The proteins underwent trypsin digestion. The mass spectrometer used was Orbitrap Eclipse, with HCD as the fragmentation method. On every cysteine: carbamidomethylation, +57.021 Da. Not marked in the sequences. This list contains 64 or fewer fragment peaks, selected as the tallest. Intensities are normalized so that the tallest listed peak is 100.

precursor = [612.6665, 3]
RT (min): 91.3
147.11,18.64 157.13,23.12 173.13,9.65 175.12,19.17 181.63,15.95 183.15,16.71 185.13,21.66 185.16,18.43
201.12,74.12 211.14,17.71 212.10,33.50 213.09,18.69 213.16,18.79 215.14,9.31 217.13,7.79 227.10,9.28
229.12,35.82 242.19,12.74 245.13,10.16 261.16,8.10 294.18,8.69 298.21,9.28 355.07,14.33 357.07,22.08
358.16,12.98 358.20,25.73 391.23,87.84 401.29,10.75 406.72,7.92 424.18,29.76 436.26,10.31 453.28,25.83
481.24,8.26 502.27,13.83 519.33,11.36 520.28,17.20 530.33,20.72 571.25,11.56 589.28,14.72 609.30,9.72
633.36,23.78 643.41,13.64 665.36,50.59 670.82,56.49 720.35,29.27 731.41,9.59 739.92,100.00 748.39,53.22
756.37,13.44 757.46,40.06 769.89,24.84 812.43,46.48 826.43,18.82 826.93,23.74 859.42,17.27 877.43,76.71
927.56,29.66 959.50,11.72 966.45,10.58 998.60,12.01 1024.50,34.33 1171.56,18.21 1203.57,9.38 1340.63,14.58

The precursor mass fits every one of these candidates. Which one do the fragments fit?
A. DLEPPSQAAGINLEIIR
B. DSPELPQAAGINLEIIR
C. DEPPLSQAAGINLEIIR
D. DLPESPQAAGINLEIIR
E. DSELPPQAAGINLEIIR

Best fit: A
Counting the matched b and y ions gives 11 for A, 8 for B, 8 for C, 9 for D and 8 for E.

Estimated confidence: near certain
Peak assignments: 175.12 (y1 +R), 401.29 (y3 +II), 530.33 (y4 +E), 643.41 (y5 +L), 757.46 (y6 +N), 927.56 (y8 +GI), 998.60 (y9 +A), 739.92 (y14(2+)), 229.12 (b2 +DL), 358.16 (b3 +E), 966.45 (b10), 731.41 (y14-NH3(2+)), 201.12 (a2), 481.24 (internal PPSQA)